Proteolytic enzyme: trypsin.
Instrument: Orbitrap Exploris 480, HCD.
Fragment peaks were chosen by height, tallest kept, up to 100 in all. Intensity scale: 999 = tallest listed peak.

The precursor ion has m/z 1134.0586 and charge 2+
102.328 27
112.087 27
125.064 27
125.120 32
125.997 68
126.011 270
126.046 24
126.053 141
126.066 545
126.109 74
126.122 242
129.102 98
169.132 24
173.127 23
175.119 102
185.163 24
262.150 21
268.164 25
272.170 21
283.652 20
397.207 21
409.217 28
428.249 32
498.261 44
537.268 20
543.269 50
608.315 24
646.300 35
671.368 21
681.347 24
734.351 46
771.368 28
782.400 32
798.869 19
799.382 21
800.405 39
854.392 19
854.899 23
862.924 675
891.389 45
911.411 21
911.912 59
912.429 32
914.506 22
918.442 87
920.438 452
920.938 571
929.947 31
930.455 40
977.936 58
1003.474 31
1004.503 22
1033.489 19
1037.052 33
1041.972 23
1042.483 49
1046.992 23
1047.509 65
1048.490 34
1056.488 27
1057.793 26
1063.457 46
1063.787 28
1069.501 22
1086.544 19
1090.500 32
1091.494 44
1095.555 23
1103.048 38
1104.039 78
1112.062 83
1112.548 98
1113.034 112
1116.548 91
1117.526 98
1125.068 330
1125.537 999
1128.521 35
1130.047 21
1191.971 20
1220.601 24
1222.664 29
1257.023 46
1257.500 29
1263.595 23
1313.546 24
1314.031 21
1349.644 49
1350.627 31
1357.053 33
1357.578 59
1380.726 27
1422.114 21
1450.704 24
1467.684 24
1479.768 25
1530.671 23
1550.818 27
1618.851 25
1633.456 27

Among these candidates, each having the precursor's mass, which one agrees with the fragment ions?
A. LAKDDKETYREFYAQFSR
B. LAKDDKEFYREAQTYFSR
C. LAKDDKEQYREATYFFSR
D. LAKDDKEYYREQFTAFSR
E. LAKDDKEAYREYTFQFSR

A, namely LAKDDKETYREFYAQFSR.

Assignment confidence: very strong
Peak identities:
112.087	R-17 immonium
175.119	y1
262.150	y2
409.217	y3
428.249	b4
537.268	y4
543.269	b5
608.315	y5
671.368	b6
734.351	y11^2
771.368	y6
782.400	b7-18
798.869	y12^2
800.405	b7
854.392	y13-17^2
854.899	y13-17^2 M+1
862.924	y13^2
911.411	y14-18^2
911.912	y14-17^2
918.442	y7
920.438	y14^2
920.938	b15-18^2
929.947	b15^2
930.455	b15^2 M+1
977.936	y15^2
1003.474	b16^2
1033.489	y16-17^2
1041.972	y16^2
1046.992	b17^2
1047.509	y8
1125.068	precursor-18^2
1125.537	precursor-17^2
1220.601	b10
1349.644	b11
1467.684	y11